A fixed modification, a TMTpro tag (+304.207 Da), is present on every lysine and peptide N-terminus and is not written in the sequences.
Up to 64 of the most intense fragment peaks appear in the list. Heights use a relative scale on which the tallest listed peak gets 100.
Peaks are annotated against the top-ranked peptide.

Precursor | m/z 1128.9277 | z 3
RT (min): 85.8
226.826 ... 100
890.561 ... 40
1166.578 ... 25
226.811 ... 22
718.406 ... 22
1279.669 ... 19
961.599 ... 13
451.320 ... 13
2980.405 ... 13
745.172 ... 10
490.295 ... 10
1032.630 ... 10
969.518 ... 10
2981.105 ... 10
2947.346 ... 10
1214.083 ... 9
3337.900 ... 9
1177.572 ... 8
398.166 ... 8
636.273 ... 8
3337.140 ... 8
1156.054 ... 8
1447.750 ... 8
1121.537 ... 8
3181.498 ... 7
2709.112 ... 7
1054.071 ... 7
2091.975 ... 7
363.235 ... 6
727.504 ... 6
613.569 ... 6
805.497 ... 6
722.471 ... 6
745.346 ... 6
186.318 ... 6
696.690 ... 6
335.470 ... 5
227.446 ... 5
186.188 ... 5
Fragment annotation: 451.320 = y1 | 722.471 = y4 | 890.561 = y6 | 961.599 = y7 | 1032.630 = y8 | 969.518 = y16++ | 490.295 = b2 | 718.406 = b4 | 1166.578 = b7 | 1279.669 = b8 | 1447.750 = b10 | 398.166 = internal PGQD
Top candidate: GQIDWFDIPAPGQDEHELAAPAASLK (90%)
PTMs: only the fixed ones | Precursor error: -1.0 ppm | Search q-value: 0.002 | Protein match: YncI copper-binding domain-containing protein (Bd2065, Q6MLE6) | Protein positions: 125-150 | Precursor neutral mass: 3383.761 Da | Order taken from the database: G1-Q2, I3-D4, W5-D7, P9-A10, P11-L18, P21-A22, A23-L25

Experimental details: Origin (species): Bdellovibrio bacteriovorus HD100. enzyme=trypsin. Measured on Orbitrap Fusion Lumos.